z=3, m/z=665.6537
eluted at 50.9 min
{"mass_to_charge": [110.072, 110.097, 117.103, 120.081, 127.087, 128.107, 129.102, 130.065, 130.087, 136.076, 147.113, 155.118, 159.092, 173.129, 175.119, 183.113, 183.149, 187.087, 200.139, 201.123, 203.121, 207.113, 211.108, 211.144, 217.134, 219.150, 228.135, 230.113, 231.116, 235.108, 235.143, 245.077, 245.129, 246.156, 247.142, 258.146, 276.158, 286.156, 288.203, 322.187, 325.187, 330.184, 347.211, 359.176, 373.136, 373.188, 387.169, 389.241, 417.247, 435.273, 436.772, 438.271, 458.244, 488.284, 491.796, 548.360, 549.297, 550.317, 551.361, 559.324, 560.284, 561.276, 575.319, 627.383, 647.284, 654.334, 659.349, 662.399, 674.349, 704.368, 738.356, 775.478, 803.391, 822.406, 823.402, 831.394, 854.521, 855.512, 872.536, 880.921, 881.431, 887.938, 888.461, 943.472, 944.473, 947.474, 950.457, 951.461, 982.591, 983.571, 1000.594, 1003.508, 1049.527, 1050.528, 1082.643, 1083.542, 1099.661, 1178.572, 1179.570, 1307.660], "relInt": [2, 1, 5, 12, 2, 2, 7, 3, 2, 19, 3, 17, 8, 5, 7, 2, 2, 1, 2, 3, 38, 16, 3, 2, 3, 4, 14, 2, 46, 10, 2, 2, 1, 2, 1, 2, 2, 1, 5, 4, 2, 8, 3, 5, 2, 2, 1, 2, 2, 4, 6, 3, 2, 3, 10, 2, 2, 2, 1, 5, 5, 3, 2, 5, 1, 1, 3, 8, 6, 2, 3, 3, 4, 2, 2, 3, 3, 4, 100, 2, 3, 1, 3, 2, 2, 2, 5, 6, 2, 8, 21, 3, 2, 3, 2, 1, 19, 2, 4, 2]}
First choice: AYVWDN(+0.98)NKDLAEWLEK
Estimated probability: 0.45
Next best: AYVWDNN(+0.98)KDLAEWLEK (prob. 0.40)
The fragments leave the site open.
Protein: Acetyl-CoA carboxylase 1 (ACACA, Q13085)
Position in protein: 2261-2276
Protein's organism: Homo sapiens
Neutral mass: 1993.939 Da
Ions assigned (first sequence): 136.08 [immonium Y] | 207.11 [a2] | 235.11 [b2] | 159.09 [immonium W] | 129.10 [y1-H2O] | 831.39 [y13(2+)] | 738.36 [y12(2+)] | 147.11 [y1] | 1003.51 [y8] | 575.32 [y4] | 276.16 [y2] | 389.24 [y3] | 258.15 [y2-H2O] | 130.09 [y1-NH3] | 880.92 [y14(2+)] | 704.37 [y5]

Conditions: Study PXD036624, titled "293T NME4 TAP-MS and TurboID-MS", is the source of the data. The sample under study is from Homo sapiens. The sample: strain: HEK293T; material: cells; treatment: bait: NME4. Cleavage enzyme: trypsin. Data were collected with HCD fragmentation on Q Exactive HF.